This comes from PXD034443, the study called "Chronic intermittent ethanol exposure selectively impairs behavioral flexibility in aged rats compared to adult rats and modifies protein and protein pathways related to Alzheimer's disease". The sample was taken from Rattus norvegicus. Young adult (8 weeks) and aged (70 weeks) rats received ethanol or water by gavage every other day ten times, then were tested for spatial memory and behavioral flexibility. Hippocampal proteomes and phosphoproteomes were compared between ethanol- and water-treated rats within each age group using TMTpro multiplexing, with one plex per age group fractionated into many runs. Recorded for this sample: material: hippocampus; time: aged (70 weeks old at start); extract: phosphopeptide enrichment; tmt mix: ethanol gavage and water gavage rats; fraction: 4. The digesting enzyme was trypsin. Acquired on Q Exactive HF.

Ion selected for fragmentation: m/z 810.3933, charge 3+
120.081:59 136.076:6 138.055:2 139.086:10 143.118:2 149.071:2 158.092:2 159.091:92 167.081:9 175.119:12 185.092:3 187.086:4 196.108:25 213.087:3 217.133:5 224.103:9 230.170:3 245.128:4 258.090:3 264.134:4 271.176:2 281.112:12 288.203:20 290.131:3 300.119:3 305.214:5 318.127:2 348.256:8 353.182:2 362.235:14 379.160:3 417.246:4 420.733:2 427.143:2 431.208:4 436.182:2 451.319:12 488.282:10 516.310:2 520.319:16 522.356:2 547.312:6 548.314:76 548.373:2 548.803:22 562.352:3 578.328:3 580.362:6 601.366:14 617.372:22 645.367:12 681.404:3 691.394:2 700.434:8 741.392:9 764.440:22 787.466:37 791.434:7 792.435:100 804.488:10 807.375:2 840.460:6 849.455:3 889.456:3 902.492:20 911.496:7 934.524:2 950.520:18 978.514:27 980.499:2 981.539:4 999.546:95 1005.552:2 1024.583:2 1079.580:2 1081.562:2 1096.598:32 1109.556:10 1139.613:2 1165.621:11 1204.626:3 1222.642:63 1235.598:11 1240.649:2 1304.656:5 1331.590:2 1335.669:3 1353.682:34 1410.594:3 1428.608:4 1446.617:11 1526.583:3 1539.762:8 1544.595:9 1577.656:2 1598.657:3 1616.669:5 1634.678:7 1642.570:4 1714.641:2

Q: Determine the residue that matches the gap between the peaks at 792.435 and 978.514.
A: A difference of 186.079 is observed; it matches tryptophan (W), residue mass 186.079.

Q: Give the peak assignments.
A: 175.12 y1, 288.20 y2, 417.25 y3, 488.28 y4, 601.37 y5, 700.43 y6, 787.47 y7, 902.49 y8, 999.55 y9, 1096.60 y10, 548.80 y10(2+), 362.24 b1, 548.31 b2, 645.37 b3, 792.44 b4, 978.51 b5, 1109.56 b6, 158.09 y1-NH3, 271.18 y2-NH3, 981.54 y9-H2O, 1079.58 y10-NH3, 1165.62 y11-H3PO4, 1222.64 y12-H3PO4, 1353.68 y13-H3PO4, 1539.76 y14-H3PO4, 1235.60 b8-H3PO4, 520.32 a2, 617.37 a3, 764.44 a4, 950.52 a5, 1081.56 a6, 185.09 internal-PD-CO, 213.09 internal-PD, 217.13 internal-PF-CO, 245.13 internal-PF, 290.13 internal-WM-CO, 300.12 internal-PDS, 318.13 internal-WM, 431.21 internal-WPF, 120.08 imm F, 159.09 imm W, 305.21 intact tag

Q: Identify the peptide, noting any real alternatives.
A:
  [TMTpro]-GWPFWMGS[Phospho]PPDSVLAELR - high

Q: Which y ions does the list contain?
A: y1, y2, y3, y4, y5, y6, y7, y8, y9 and y10.

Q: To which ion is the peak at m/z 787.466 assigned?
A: That peak, m/z 787.466, is y7: the last 7 residues (SVLAELR), charge 1+.